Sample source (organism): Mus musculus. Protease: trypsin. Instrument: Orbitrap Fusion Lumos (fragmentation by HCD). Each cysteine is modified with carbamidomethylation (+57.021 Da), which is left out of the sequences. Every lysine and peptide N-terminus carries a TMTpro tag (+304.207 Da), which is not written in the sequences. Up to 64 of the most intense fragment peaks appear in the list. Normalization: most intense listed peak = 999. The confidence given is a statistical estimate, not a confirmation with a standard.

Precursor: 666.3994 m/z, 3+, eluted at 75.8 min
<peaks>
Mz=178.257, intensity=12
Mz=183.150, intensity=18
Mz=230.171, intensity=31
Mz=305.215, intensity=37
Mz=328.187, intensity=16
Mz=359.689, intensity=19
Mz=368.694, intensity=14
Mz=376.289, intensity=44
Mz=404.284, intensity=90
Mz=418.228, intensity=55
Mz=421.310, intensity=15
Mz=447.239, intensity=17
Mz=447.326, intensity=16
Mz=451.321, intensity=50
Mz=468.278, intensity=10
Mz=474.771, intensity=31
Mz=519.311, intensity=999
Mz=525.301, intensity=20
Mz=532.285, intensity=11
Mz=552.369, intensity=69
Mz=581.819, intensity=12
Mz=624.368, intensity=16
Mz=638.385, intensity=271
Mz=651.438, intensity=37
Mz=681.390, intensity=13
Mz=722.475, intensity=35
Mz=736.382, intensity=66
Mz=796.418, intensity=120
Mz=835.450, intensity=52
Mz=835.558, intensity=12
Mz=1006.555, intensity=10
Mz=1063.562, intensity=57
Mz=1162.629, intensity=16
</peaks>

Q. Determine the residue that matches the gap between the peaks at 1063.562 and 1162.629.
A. Measured gap 99.067 versus residue mass 99.068: a match to valine (V).

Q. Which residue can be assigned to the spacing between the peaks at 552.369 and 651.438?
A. Gap of 99.069 observed, consistent with residue mass 99.068 for valine (V).

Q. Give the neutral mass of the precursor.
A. 1996.176 Da = 3 × (m/z − 1.00728).

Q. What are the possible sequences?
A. SQSEVIDVIAVTK - very strong, 99%

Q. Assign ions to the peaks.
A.
305.215,tag ion
451.321,y1
552.369,y2
651.438,y3
722.475,y4
736.382,b4
835.450,b5
835.558,y5
1063.562,b7
1162.629,b8

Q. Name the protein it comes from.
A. Large ribosomal subunit protein uL3-like (Rpl3l, E9PWZ3), residues 212 to 224.

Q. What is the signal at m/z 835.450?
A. At m/z 835.450 the ion is b5, which denotes the first 5 residues (SQSEV), charge 1+.

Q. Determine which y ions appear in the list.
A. y1, y2, y3, y4 and y5.

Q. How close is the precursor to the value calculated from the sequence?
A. By calculation the m/z is 666.3973, which means an error of +3.1 ppm.